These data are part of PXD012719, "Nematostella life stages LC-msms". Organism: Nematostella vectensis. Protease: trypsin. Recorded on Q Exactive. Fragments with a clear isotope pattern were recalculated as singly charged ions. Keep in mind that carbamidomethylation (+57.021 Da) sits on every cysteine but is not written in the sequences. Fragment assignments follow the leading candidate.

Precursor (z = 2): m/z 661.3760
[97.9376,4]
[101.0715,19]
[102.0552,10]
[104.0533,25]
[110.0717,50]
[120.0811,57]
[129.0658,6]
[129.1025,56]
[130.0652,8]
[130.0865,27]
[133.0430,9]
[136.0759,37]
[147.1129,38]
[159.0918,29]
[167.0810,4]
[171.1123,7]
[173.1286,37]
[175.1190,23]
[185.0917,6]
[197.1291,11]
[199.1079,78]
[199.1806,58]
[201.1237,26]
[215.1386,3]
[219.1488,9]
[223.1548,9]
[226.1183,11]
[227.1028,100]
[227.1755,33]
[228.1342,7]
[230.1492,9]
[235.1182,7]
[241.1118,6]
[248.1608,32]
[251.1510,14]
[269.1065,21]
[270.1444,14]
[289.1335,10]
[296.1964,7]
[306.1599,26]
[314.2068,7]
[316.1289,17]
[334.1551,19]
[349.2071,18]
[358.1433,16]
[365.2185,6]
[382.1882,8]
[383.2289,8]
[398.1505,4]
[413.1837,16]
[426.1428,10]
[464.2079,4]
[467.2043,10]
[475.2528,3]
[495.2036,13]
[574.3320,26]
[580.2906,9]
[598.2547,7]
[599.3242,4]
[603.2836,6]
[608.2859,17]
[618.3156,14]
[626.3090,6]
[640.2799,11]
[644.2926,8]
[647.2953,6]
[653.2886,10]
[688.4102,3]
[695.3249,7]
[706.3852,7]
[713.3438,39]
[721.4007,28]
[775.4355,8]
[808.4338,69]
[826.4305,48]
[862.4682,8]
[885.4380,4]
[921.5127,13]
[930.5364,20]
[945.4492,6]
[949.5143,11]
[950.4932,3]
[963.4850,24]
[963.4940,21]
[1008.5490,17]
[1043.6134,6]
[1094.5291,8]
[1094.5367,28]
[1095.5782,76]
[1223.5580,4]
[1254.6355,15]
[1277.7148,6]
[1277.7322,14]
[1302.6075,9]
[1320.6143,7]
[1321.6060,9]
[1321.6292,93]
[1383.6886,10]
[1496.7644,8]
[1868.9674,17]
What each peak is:
y1 175.12
y6 574.33
y7 721.40
y8 808.43
y9 921.51
y10 1008.55
y11 1095.58
b2 227.18
b3 314.21
b3-H2O 296.20
b4-H2O 383.23
a2 199.18
imm. F 120.08
Sequence: LLSSLSFGTAGLR
Match probability: 0.99
PTMs: none
Elemental formula: C59H100N16O18
Calculated mass: 1320.7402 Da
Precursor mass error: -2.0 ppm
Intensity explained: 23%
From protein: Phosphoglucomutase-2 (NEMVEDRAFT_v1g163252, A7RVP4)
Residues: 53-65
Measured neutral mass: 1320.737 Da